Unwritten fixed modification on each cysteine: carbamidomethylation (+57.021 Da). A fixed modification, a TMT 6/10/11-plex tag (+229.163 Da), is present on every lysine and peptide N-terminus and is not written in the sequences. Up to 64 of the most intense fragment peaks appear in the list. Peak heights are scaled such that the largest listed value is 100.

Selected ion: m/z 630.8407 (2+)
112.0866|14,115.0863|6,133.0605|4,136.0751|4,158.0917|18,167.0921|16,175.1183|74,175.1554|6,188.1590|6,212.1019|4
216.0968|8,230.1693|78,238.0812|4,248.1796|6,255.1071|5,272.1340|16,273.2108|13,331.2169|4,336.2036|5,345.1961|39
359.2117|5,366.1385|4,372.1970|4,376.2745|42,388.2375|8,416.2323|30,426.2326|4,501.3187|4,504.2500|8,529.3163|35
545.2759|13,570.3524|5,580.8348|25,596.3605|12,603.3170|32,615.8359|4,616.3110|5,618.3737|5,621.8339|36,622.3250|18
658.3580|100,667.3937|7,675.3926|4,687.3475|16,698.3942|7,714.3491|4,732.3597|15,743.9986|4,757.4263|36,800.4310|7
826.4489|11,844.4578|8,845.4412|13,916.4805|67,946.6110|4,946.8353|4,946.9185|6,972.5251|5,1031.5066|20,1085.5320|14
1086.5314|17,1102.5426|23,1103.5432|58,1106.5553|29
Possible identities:
* DALEVSQNR [0.99]
Modifications: only the fixed ones
Chemical formula: C49[13C]4H90N15[15N]O19
Theoretical neutral mass: 1259.6673 Da
Matched intensity: 61%
Cleavages seen: 7 of 8
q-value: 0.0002
Source protein: Protein kinase domain-containing protein (CHLRE_14g612000v5, A0A2K3CXA7)
Location: 1252-1260
Order not fixed by the main ion series: Q7-N8
Identified fragments: {"y1 +R": 175.1183, "y4 +SQN": 504.2500, "y5 +V": 603.3170, "y6 +E": 732.3597, "y7 +L": 845.4412, "y8 +A": 916.4805, "b1 +D": 345.1961, "b2 +A": 416.2323, "b3 +L": 529.3163, "b4 +E": 658.3580, "b5 +V": 757.4263, "b6 +S": 844.4578, "y1-NH3": 158.0917, "y2-NH3": 272.1340, "y6-H2O": 714.3491, "b6-H2O": 826.4489, "a2": 388.2375, "a3": 501.3187, "precursor-H2O^2": 621.8339, "precursor-NH3^2": 622.3250, "SQ internal": 216.0968, "imm R-NH3": 112.0866, "tag ion": 230.1693}

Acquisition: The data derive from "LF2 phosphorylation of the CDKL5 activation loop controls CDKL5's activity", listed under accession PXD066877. Sample species: Chlamydomonas reinhardtii. The sample: method: TMT 6-plex, Q Exactive Plus. Enzymatic digestion was performed using trypsin. MS2 fragmentation method: HCD.